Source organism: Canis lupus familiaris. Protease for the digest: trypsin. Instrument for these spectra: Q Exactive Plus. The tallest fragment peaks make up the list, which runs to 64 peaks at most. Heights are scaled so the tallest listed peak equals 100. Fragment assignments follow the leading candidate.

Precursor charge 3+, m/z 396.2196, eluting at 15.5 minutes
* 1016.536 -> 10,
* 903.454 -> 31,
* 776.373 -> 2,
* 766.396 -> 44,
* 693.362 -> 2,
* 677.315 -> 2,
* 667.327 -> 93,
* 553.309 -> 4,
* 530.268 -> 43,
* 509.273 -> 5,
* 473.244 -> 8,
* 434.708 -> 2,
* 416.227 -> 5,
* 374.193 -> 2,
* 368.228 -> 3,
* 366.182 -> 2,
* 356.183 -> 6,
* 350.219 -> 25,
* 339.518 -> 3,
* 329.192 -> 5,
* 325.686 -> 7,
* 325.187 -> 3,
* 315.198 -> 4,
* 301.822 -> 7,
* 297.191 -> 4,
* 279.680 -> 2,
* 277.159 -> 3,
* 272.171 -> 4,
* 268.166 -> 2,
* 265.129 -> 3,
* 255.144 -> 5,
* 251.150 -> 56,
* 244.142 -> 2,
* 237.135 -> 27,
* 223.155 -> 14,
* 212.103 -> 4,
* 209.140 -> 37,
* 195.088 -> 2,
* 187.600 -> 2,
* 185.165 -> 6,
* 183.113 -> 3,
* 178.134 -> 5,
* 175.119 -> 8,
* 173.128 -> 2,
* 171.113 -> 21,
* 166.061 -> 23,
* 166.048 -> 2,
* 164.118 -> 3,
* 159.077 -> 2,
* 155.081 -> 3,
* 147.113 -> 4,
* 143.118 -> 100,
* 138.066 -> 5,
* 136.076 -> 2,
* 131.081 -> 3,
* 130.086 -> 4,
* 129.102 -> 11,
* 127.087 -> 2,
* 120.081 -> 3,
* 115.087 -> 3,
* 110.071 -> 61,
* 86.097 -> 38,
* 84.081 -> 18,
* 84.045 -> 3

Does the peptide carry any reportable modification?
The answer is no.

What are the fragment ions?
175.119 → y1 +R
272.171 → y2 +P
329.192 → y3 +G
416.227 → y4 +S
473.244 → y5 +G
530.268 → y6 +G
667.327 → y7 +H
766.396 → y8 +V
903.454 → y9 +H
301.822 → y9^3
1016.536 → y10 +L
339.518 → y10^3
171.113 → b2 +AV
255.144 → y2-17
143.118 → a2
127.087 → int(GP-28)
155.081 → int(GP)
195.088 → int(HG)
209.140 → int(HV-28)
223.155 → int(LH-28)
237.135 → int(HV)
251.150 → int(LH)
350.219 → int(VLH)
374.193 → int(HVH)
86.097 → Imm-L/I
110.071 → Imm-H

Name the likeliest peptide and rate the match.
AVLHVHGGSGPR - secure